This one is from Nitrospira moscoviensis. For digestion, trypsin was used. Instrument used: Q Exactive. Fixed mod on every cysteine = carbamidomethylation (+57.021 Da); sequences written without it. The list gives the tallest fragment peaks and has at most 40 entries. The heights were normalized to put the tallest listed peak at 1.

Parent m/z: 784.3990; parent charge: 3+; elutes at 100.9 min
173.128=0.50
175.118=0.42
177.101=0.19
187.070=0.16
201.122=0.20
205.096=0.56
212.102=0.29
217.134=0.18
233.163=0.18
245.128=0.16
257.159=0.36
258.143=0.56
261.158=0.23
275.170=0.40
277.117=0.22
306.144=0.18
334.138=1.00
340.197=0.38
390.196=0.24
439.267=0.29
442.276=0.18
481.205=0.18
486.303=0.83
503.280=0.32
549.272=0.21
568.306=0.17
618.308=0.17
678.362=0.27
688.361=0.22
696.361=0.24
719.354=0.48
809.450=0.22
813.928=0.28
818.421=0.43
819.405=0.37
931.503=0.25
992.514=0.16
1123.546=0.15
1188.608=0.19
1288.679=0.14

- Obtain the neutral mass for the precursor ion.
  The value is 2350.175 Da, the product of (m/z − 1.00728) and 3.

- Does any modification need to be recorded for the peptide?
  None.

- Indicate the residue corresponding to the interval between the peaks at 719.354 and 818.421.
  The two peaks differ by 99.067; this matches valine (V), residue mass 99.068.

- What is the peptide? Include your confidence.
  1. FGEFLMPNKVEQLVTDLDQK | 99%

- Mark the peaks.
  334.138 -> b(3) | 205.096 -> b(2) | 258.143 -> y(2)-17 | 173.128 -> int. VT-28 | 719.354 -> y(6) | 818.421 -> y(7) | 275.170 -> y(2) | 340.197 -> int. PNK | 257.159 -> y(2)-18 | 503.280 -> y(4) | 212.102 -> int. PN | 439.267 -> int. PNKV | 813.928 -> y(14)^2 | 931.503 -> y(8) | 696.361 -> int. PNKVEQ | 390.196 -> y(3) | 261.158 -> int. FL | 277.117 -> int. EF | 201.122 -> int. VT | 177.101 -> a(2) | 1188.608 -> y(10) | 233.163 -> int. FL-28 | 481.205 -> b(4) | 306.144 -> a(3) | 618.308 -> y(5) | 568.306 -> int. PNKVE | 187.070 -> int. GE

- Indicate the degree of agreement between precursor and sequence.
  The calculated value is m/z 784.4032, and the resulting error is -5.4 ppm.

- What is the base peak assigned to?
  m/z 334.138 is assigned as b(3), that is, the first 3 residues (FGE), charge 1+.